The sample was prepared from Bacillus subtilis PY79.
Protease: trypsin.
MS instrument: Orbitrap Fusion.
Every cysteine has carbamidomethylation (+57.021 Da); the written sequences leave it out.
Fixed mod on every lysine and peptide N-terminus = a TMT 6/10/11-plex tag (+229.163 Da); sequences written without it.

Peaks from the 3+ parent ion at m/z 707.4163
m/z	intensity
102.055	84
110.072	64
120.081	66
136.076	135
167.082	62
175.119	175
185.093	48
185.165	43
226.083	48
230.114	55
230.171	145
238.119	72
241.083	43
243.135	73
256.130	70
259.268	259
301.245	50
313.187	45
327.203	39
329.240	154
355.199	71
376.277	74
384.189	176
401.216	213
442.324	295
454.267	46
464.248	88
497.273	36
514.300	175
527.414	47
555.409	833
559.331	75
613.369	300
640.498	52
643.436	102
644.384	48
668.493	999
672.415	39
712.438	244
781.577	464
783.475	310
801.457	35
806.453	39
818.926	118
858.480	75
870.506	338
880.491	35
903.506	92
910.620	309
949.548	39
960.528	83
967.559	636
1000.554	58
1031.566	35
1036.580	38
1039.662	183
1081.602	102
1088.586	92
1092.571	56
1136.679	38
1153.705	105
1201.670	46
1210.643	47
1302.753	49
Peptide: VLLILEENPSAVVLPER
Posterior probability: 90%
Competing matches: none
Modified residues: only the fixed ones
Theoretical neutral mass: 2119.2455 Da
Precursor mass error: -8.7 ppm
Intensity explained: 77%
Backbone bonds with an ion: 15 of 16
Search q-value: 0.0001
From protein: Catechol-2,3-dioxygenase (catE, P54721)
Taxon: Bacillus subtilis
Precursor neutral mass: 2119.227 Da
Order not shown by the fragments: P15-E16
Assigned peaks: 102.055 imm E, 167.082 internal PS-H2O, 175.119 y1, 185.093 internal PS, 230.171 whole tag, 238.119 internal PSA-H2O, 243.135 internal LE, 256.130 internal PSA, 301.245 a1, 329.240 b1, 355.199 internal PSAV, 384.189 y3-NH3, 401.216 y3, 442.324 b2, 454.267 internal PSAVV, 497.273 y4-NH3, 514.300 y4, 527.414 a3, 555.409 b3, 613.369 y5, 640.498 a4, 668.493 b4, 712.438 y6, 781.577 b5, 783.475 y7, 870.506 y8, 910.620 b6, 949.548 y9-H2O, 967.559 y9, 1039.662 b7, 1081.602 y10, 1136.679 b8-NH3, 1153.705 b8, 1210.643 y11